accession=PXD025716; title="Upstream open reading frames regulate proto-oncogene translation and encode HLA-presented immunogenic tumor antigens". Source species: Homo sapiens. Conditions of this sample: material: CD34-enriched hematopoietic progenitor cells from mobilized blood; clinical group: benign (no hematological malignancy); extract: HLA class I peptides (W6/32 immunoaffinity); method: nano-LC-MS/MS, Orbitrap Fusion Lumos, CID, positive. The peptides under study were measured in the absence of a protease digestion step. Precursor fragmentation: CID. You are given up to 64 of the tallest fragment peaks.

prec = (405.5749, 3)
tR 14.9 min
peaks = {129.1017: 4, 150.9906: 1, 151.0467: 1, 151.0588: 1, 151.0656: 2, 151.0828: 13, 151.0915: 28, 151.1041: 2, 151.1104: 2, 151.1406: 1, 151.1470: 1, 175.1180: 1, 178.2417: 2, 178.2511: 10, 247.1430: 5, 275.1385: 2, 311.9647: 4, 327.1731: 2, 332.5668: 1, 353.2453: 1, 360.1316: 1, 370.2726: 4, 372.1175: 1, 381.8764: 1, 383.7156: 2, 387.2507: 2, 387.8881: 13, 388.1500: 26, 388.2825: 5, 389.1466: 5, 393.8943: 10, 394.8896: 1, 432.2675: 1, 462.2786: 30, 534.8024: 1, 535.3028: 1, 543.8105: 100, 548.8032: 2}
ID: KYIQHLTRR
Certainty: 0.98
Not ruled out: none
Precursor mass error: -1.2 ppm | Bonds covered: 4 of 8 | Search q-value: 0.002 | Protein match: Eukaryotic translation initiation factor 2-alpha kinase 1 (EIF2AK1, Q9BQI3) | Species: Homo sapiens | Stretches of unproven order: I3-L6, T7-R8
Peak labels:
y1+	175.12
b2-NH3+	275.14
b5-NH3++	327.17
b6-NH3++	383.72
y3+	432.27
y7++	462.28
y8-H2O++	534.80
y8-NH3++	535.30
y8++	543.81